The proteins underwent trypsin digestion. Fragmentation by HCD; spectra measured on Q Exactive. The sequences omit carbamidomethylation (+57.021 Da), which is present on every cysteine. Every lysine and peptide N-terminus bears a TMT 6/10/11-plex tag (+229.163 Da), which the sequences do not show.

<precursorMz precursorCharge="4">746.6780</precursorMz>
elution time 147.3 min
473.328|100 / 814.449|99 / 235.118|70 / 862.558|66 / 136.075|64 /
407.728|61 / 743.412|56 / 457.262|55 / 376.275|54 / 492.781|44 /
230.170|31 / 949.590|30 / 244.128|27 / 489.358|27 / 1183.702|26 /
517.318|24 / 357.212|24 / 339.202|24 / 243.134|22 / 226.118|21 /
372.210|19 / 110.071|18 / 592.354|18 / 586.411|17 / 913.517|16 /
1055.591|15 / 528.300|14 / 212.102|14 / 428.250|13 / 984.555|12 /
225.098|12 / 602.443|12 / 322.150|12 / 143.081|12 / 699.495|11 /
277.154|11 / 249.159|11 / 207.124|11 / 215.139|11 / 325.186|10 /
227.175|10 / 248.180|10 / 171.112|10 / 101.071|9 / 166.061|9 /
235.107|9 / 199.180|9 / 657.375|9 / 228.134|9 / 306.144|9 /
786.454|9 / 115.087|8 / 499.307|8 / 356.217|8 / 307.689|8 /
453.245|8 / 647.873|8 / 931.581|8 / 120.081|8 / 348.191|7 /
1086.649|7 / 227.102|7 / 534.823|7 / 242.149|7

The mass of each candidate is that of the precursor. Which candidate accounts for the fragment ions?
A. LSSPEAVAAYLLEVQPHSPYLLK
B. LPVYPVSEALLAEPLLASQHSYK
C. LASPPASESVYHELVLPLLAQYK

Candidate A: LSSPEAVAAYLLEVQPHSPYLLK. Per candidate, the matched b and y ions number 14 for A, 1 for B and 1 for C.

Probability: 0.99
Fragment annotation:
ion	m/z
b6	814.449
int. PH	235.118
y5	862.558
Y immonium	136.075
b5	743.412
y1	376.275
tag ion	230.170
y6	949.590
y2	489.358
y8	1183.702
b3	517.318
int. LE	243.134
int. QP	226.118
H immonium	110.071
y8(2+)	592.354
b7	913.517
b9	1055.591
b8	984.555
int. HS	225.098
y3	602.443
int. PHS	322.150
int. AA	143.081
int. YL	277.154
int. YL-CO	249.159
int. PH-CO	207.124
int. LE-CO	215.139
int. VQP	325.186
int. LL	227.175
int. AV	171.112
Q immonium	101.071
int. AY	235.107
int. LL-CO	199.180
int. VQ	228.134
int. AAY	306.144
a6	786.454
int. AA-CO	115.087
b3-H2O	499.307
int. LLE	356.217
y9-NH3(2+)	647.873
y6-H2O	931.581
int. AYL	348.191
y7	1086.649
int. PE	227.102
y7-H2O(2+)	534.823
int. AVA	242.149